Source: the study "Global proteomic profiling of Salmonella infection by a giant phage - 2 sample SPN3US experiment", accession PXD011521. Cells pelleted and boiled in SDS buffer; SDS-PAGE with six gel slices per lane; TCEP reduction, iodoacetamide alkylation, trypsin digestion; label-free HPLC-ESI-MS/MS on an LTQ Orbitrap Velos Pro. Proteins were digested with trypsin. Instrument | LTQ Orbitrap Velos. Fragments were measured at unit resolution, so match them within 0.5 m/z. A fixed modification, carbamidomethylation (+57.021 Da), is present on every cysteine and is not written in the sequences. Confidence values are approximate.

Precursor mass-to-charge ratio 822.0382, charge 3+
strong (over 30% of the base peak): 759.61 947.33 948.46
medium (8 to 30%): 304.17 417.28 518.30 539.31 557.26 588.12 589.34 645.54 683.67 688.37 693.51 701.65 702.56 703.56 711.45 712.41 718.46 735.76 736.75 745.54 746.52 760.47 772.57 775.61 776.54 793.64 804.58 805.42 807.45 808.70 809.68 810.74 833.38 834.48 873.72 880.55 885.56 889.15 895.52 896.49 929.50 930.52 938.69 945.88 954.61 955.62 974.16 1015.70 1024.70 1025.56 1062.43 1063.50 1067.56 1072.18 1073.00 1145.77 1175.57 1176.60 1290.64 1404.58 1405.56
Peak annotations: 304.17 -> y2+; 417.28 -> y3+; 518.30 -> y4+; 589.34 -> y5+; 718.46 -> y6+; 833.38 -> y7+; 947.33 -> y8+; 645.54 -> y11++; 889.15 -> y15++; 954.61 -> y16++; 557.26 -> b5+; 688.37 -> b6+; 1062.43 -> b9+; 1175.57 -> b10+; 1290.64 -> b11+; 1404.58 -> b12+; 759.61 -> b13++; 938.69 -> b16++; 974.16 -> b17++; 1024.70 -> b18++; 1145.77 -> b20++; 807.45 -> b14-H2O++; 1072.18 -> b19-H2O++; 588.12 -> y10++ or b10++; 929.50 -> b16-H2O++ or y8-H2O+; 834.48 -> y7+ isotope; 948.46 -> y8+ isotope; 1063.50 -> b9+ isotope; 1176.60 -> b10+ isotope; 1405.56 -> b12+ isotope
Best hit: ELAGWMCDVLDNINDEATIER (almost certain)
Modifications: only the fixed ones
Molecular formula: C103H162N28O38S2
Matched intensity: 57%
Cleavages seen: 14 of 20
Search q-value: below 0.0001
Stretches of unproven order: E1-W5, C7-V9